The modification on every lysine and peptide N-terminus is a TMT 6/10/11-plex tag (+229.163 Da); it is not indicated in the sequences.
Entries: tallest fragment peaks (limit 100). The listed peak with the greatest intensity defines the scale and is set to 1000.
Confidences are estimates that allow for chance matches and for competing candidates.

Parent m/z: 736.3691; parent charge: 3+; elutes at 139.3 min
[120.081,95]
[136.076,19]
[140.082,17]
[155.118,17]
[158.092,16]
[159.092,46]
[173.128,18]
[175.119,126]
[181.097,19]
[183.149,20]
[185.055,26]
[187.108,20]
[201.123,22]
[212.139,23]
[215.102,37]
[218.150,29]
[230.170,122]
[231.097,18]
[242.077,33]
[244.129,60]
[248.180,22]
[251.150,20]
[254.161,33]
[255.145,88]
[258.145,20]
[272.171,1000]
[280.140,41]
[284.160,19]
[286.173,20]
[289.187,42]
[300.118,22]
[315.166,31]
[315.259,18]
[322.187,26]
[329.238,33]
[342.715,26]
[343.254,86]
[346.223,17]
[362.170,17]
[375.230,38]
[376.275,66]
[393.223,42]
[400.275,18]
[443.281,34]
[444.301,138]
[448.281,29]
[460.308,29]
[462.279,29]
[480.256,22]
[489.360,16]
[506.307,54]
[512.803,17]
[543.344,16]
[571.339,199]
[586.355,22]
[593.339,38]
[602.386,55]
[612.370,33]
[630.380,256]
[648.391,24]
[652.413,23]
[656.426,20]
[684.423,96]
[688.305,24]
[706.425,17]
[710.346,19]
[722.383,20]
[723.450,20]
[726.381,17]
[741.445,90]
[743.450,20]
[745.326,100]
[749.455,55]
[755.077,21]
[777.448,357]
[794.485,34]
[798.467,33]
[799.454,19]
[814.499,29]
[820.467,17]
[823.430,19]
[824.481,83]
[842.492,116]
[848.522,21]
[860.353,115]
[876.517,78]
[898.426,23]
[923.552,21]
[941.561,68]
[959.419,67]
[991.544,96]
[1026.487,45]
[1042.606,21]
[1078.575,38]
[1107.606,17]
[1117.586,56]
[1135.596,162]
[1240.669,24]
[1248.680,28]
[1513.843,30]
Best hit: LTWFVDSGLVDGWDDPR (firm)
Mass error: -1.9 ppm
Intensity explained: 60%
Backbone bonds with an ion: 14 of 16
Protein match: Bifunctional glutamate/proline--tRNA ligase (GluProRS, P28668)
Position in protein: 444-460
Order not fixed by the main ion series: W13-D15
Ion assignments: 272.171 y2+ | 777.448 b4+ | 630.380 b3+ | 1135.596 b8+ | 444.301 b2+ | 175.119 y1+ | 230.170 whole tag | 860.353 y7+ | 745.326 y6+ | 991.544 b6+ | 120.081 imm F | 255.145 y2-NH3+ | 343.254 b1+ | 876.517 b5+ | 959.419 y8+ | 1117.586 b8-H2O+ | 602.386 a3+ | 749.455 a4+ | 159.092 imm W | 1078.575 b7+ | 215.102 int. VD | 254.161 y2-H2O+ | 612.370 b3-H2O+ | 1248.680 b9+ | 688.305 y5+ | 848.522 a5+ | 258.145 int. SGL | 187.108 int. VD-CO | 315.259 a1+ | 362.170 int. FVD | 1107.606 a8+ | 158.092 y1-NH3+

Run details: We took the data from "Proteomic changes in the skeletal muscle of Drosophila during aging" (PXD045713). Species of origin: Drosophila melanogaster. Cleaved with trypsin. MS instrument: Orbitrap Fusion | fragmentation: HCD.